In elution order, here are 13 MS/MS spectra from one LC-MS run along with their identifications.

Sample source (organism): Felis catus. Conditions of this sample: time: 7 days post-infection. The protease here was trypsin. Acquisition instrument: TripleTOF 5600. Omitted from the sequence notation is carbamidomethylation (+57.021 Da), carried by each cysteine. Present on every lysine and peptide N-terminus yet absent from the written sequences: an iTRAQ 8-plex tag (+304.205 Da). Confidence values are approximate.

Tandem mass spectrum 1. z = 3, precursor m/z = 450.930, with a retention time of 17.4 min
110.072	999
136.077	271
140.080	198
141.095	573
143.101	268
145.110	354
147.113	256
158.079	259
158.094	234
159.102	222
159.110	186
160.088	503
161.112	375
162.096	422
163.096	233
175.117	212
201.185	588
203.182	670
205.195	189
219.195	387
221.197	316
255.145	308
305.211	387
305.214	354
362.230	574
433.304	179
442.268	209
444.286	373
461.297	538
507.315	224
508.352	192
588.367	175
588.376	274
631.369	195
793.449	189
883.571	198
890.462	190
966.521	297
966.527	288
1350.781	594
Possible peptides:
#1 RPSTYGIPR (prob. 0.90)
Chemical formula: C53[13C]7H99N18[15N]O16 | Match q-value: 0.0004 | From protein: General transcription factor IIi (GTF2I, A0ABI7YDT9) | Protein's organism: Felis catus
Identified fragments: 136.077: imm(Y) | 158.094: y1-NH3 | 175.117: y1 | 255.145: y2-NH3 | 305.214: tag ion | 442.268: y4 | 890.462: y8 | 966.527: b6 | 1350.781: p

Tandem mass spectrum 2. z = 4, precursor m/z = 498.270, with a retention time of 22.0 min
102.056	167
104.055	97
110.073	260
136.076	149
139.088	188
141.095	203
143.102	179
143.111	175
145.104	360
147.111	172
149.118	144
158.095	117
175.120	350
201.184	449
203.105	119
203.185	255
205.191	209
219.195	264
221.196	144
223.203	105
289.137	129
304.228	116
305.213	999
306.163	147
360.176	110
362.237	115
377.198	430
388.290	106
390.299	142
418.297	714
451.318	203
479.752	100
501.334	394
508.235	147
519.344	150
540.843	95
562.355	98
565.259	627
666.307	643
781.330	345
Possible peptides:
#1 LTEKEDTGMAMR (prob. 0.99)
Chemical formula: C69[13C]14H144N22[15N]2O27S2 | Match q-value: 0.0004 | From protein: Protein-glutamine gamma-glutamyltransferase 2 (TGM2, A0ABI7XYT1) | Protein's organism: Felis catus
Identified fragments: 102.056: imm(E) | 104.055: imm(M) | 158.095: y1-NH3 | 175.120: y1 | 289.137: y2-NH3 | 305.213: tag ion | 306.163: y2 | 360.176: y3-NH3 | 377.198: y3 | 390.299: a1 | 418.297: b1 | 501.334: b2-H2O | 508.235: y4 | 519.344: b2 | 540.843: b4(2+) | 565.259: y5 | 666.307: y6 | 781.330: y7

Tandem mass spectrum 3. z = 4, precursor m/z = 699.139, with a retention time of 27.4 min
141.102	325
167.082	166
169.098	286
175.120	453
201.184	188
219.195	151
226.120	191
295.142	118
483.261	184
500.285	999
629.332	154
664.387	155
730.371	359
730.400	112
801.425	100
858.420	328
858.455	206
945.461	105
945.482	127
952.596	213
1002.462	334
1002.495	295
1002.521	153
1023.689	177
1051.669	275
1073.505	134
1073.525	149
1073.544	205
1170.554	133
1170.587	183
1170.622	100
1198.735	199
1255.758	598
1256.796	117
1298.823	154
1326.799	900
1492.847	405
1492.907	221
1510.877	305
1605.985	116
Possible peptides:
#1 KQSVFGAPSLPAGSGATEPLDR (prob. 0.99)
Chemical formula: C109[13C]14H201N33[15N]2O38 | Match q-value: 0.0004 | From protein: Inositol 1,4,5-trisphosphate receptor (ITPR3, A0ABI7YNJ1) | Protein's organism: Felis catus
Identified fragments: 141.102: int(AP-CO) | 169.098: int(AP) | 175.120: y1 | 226.120: int(GAP) | 483.261: y4-NH3 | 500.285: y4 | 629.332: y5 | 730.371: y6 | 801.425: y7 | 858.420: y8 | 945.461: y9 | 952.596: b3 | 1002.495: y10 | 1051.669: b4 | 1073.525: y11 | 1170.587: y12 | 1198.735: b5 | 1255.758: b6 | 1326.799: b7 | 1492.847: b9-H2O | 1510.877: b9 | 1605.985: b10-H2O

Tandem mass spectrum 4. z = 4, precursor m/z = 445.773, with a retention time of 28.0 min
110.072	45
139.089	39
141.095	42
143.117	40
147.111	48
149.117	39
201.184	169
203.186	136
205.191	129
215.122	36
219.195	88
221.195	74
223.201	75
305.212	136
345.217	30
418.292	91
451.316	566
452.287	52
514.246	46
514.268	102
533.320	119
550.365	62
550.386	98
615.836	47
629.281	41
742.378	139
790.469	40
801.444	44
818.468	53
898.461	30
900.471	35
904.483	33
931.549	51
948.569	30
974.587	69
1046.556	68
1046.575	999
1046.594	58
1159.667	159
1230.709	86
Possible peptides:
#1 LDRELDLAVK (prob. 0.99)
Chemical formula: C65[13C]14H138N20[15N]2O23 | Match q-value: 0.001 | From protein: Tetratricopeptide repeat protein 38 (TTC38, A0ABI8A2Z4) | Protein's organism: Felis catus
Identified fragments: 305.212: tag ion | 345.217: b3(2+) | 418.292: b1 | 451.316: y1 | 533.320: b2 | 550.386: y2 | 790.469: a4 | 801.444: b4-NH3 | 818.468: b4 | 931.549: b5 | 1046.575: b6 | 1159.667: b7 | 1230.709: b8

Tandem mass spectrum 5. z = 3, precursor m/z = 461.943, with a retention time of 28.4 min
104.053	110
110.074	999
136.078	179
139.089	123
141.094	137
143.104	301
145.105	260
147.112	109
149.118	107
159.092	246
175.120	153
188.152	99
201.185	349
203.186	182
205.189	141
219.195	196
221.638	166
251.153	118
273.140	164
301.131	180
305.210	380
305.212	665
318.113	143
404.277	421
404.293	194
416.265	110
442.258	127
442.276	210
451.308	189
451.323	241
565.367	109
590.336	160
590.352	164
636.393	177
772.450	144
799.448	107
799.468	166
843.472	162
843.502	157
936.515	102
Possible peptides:
#1 HVAGLWAGLR (prob. 0.99)
Chemical formula: C57[13C]7H102N19[15N]O14 | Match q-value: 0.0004 | From protein: Elastin microfibril interfacer 1 (EMILIN1, A0ABI7XES5) | Protein's organism: Felis catus
Identified fragments: 110.074: imm(H) | 159.092: imm(W) | 175.120: y1 | 221.638: b1(2+) | 305.212: tag ion | 416.265: y4 | 442.276: b1 | 772.450: y7 | 843.472: y8

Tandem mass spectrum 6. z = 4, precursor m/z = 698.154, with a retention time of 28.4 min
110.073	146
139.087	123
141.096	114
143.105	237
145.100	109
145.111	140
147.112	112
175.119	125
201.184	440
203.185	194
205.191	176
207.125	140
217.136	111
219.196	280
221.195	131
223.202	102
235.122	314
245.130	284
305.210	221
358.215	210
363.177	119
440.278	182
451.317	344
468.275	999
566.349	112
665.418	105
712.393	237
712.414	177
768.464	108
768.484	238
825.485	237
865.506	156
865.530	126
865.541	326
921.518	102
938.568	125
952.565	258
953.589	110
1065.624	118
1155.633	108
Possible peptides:
#1 KALEESGSSQVISPPLAQAIR (prob. 0.90)
Chemical formula: C108[13C]14H209N33[15N]2O38 | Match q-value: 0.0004 | From protein: Thymopoietin (TMPO, A0ABI7Z603) | Protein's organism: Felis catus
Identified fragments: 175.119: y1 | 305.210: tag ion | 468.275: y9-NH3(2+) | 768.464: y7 | 865.530: y8 | 952.565: y9 | 1065.624: y10

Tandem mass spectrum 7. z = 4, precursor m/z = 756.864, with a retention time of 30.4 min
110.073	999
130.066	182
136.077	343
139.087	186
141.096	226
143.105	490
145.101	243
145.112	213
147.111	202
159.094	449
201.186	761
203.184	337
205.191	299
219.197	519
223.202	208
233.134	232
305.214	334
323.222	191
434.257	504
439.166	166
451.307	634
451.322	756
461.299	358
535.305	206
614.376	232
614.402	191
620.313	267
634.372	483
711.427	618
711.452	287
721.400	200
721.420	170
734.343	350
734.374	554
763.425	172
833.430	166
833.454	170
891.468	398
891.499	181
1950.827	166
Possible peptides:
#1 EGENVNYDWTHWDPEHPYK (prob. 0.90)
Chemical formula: C124[13C]14H190N34[15N]2O41 | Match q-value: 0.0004 | From protein: 1,4-alpha-glucan-branching enzyme (GBE1, Q6T308) | Protein's organism: Felis catus
Identified fragments: 110.073: imm(H) | 136.077: imm(Y) | 159.094: imm(W) | 305.214: tag ion | 434.257: b1 | 451.322: y1 | 614.376: y2 | 620.313: b3 | 711.427: y3 | 734.374: b4 | 833.430: b5 | 1950.827: b13

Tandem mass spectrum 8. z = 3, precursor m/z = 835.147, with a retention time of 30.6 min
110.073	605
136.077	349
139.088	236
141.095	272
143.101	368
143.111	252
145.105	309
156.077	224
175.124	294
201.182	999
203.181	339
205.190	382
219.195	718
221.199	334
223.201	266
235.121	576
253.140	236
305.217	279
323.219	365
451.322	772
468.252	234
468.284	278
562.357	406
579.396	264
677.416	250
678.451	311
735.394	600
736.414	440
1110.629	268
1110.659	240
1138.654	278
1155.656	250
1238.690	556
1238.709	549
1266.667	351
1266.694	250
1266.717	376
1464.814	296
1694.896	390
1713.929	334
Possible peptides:
#1 YVRPGGGFQPTFTLVQK (prob. 0.90)
Chemical formula: C103[13C]14H183N29[15N]2O29 | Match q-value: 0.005 | From protein: Glutathione peroxidase (GPX2, A0ABI7ZG21) | Protein's organism: Felis catus
Identified fragments: 136.077: imm(Y) | 305.217: tag ion | 451.322: y1 | 468.284: b1 | 562.357: y2-NH3 | 678.451: y3 | 1138.654: b8 | 1238.709: a9 | 1266.694: b9 | 1464.814: b11 | 1694.896: b13-H2O

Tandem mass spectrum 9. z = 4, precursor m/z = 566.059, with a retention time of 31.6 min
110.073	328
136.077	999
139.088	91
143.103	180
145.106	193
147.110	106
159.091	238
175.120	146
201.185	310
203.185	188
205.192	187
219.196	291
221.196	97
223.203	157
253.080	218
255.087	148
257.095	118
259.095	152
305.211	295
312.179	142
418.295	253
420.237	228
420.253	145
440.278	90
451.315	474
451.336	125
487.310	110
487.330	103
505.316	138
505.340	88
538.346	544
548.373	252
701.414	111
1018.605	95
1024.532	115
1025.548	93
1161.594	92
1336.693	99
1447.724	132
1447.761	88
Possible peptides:
#1 LSFWGEHTGQLYSK (prob. 0.99)
Chemical formula: C91[13C]14H157N25[15N]2O28 | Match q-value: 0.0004 | From protein: Vitellogenin domain-containing protein (APOB, A0ABI7X5H2) | Protein's organism: Felis catus
Identified fragments: 110.073: imm(H) | 136.077: imm(Y) | 159.091: imm(W) | 305.211: tag ion | 418.295: b1 | 451.315: y1 | 487.310: b2-H2O | 538.346: y2 | 701.414: y3 | 1024.532: b6 | 1161.594: b7 | 1447.724: b10

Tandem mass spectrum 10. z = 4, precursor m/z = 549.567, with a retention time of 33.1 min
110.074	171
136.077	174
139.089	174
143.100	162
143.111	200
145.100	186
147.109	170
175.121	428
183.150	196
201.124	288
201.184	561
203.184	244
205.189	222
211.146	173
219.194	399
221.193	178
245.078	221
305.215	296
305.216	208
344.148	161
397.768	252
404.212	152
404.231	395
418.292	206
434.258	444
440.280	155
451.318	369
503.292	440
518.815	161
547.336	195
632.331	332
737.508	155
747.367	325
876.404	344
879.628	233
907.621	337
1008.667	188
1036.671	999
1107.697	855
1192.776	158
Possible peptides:
#1 KGLEAIVEDEVTQR (prob. 0.99)
Chemical formula: C81[13C]14H163N25[15N]2O31 | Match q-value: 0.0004 | From protein: Phospholipid/glycerol acyltransferase domain-containing protein (GPAT3, A0ABI7ZYG9) | Protein's organism: Felis catus
Identified fragments: 175.121: y1 | 201.124: int(VT) | 245.078: int(ED) | 397.768: b2(2+) | 404.231: y3 | 503.292: y4 | 632.331: y5 | 737.508: b1 | 747.367: y6 | 876.404: y7 | 879.628: a3 | 907.621: b3 | 1008.667: a4 | 1036.671: b4 | 1107.697: b5

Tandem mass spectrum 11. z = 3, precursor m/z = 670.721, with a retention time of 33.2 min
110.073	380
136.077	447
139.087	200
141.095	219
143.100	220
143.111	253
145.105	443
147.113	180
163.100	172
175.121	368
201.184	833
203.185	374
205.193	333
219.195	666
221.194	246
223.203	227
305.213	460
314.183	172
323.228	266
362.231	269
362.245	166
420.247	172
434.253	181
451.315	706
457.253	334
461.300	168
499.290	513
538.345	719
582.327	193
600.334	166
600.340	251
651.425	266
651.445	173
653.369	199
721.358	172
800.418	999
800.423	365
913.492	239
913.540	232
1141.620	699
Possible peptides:
#1 GHTAEILDFALSK (prob. 0.99)
Chemical formula: C77[13C]14H148N22[15N]2O26 | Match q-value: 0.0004 | From protein: Angio associated migratory cell protein (AAMP, A0ABI7YYQ2) | Protein's organism: Felis catus
Identified fragments: 110.073: imm(H) | 305.213: tag ion | 362.231: b1 | 451.315: y1 | 457.253: b6(2+) | 499.290: b2 | 538.345: y2 | 582.327: b3-H2O | 600.340: b3 | 651.425: y3 | 653.369: b4-H2O | 800.418: b5 | 913.492: b6 | 1141.620: b8

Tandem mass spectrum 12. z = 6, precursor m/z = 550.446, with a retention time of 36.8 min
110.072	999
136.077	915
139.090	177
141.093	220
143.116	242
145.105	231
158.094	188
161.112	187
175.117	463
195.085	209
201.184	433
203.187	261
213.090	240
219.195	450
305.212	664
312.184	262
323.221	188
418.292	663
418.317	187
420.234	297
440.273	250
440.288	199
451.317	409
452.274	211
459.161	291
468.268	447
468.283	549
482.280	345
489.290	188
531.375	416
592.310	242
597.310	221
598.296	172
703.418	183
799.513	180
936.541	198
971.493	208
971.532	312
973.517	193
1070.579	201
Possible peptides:
#1 YIANLGHGLYPDMDPEHVGAFVDAVHR (prob. 0.90)
Chemical formula: C142[13C]7H221N40[15N]O42S | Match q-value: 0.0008 | From protein: Uroporphyrinogen decarboxylase (UROD, A0ABI7ZV93) | Protein's organism: Felis catus
Identified fragments: 110.072: imm(H) | 136.077: imm(Y) | 158.094: y1-NH3 | 175.117: y1 | 305.212: tag ion | 440.288: a1 | 468.283: b1 | 482.280: y4 | 597.310: y5 | 936.541: b6 | 971.493: y9 | 1070.579: y10

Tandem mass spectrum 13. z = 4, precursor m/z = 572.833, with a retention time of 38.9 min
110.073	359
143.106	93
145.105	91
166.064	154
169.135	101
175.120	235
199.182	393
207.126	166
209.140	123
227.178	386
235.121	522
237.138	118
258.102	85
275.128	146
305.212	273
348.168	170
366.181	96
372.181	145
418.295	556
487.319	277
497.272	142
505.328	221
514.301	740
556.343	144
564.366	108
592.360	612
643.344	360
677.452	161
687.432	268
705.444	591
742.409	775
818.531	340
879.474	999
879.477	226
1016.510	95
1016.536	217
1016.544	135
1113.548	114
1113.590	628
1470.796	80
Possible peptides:
#1 LSSLIILMPHHVEPLER (prob. 0.99)
Chemical formula: C97[13C]7H174N27[15N]O27S | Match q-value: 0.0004 | From protein: Serpin H1 (SERPINH1, A0ABI7YBK5) | Protein's organism: Felis catus
Identified fragments: 110.073: imm(H) | 175.120: y1 | 199.182: int(LI-CO) | 207.126: int(PH-CO) | 209.140: int(HV-CO) | 227.178: int(LI) | 235.121: int(PH) | 237.138: int(HV) | 275.128: int(HH) | 305.212: tag ion | 348.168: int(HVE-H2O) | 366.181: int(HVE) | 372.181: int(PHH) | 418.295: b1 | 487.319: b2-H2O | 497.272: y4-NH3 | 505.328: b2 | 514.301: y4 | 564.366: a3 | 592.360: b3 | 643.344: y5 | 677.452: a4 | 687.432: b4-H2O | 705.444: b4 | 742.409: y6 | 818.531: b5 | 879.474: y7 | 1016.536: y8 | 1113.590: y9 | 1470.796: y12